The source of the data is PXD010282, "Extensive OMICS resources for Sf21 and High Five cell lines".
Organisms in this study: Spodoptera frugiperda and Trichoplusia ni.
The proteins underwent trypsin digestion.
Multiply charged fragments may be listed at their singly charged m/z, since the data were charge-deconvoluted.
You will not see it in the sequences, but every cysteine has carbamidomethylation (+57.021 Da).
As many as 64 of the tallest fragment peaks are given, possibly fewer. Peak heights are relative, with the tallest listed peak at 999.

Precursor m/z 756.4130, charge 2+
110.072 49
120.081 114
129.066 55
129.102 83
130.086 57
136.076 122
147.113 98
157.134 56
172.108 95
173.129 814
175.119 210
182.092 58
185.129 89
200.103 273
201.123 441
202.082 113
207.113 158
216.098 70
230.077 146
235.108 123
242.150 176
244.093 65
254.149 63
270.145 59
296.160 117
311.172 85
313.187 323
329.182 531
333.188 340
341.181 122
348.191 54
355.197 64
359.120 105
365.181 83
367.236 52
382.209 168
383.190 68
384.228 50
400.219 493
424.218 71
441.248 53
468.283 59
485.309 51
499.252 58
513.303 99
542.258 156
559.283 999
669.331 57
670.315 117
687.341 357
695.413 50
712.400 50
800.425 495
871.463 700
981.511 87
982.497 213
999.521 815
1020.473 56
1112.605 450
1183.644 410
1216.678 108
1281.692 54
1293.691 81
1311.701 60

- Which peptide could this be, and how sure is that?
  SLQALQALQPEGTR 99%

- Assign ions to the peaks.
  157.134 = internal AL-CO, 172.108 = internal QA-CO, 173.129 = a2, 175.119 = y1, 185.129 = internal AL, 200.103 = internal QA, 201.123 = b2, 242.150 = internal LQ, 311.172 = b3-H2O, 313.187 = internal LQA, 329.182 = b3, 333.188 = y3, 382.209 = b4-H2O, 383.190 = b4-NH3, 400.219 = b4, 441.248 = internal QALQ, 485.309 = a5, 513.303 = b5, 542.258 = y5-NH3, 559.283 = y5, 669.331 = y6-H2O, 670.315 = y6-NH3, 687.341 = y6, 712.400 = b7, 800.425 = y7, 871.463 = y8, 981.511 = y9-H2O, 982.497 = y9-NH3, 999.521 = y9, 1112.605 = y10, 1183.644 = y11, 1293.691 = y12-H2O, 1311.701 = y12

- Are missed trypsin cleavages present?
  It has none.

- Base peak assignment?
  What appears at m/z 559.283 is y5, namely the last 5 residues (PEGTR), charge 1+.

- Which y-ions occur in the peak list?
  y1, y3, y5, y6, y7, y8, y9, y10, y11 and y12.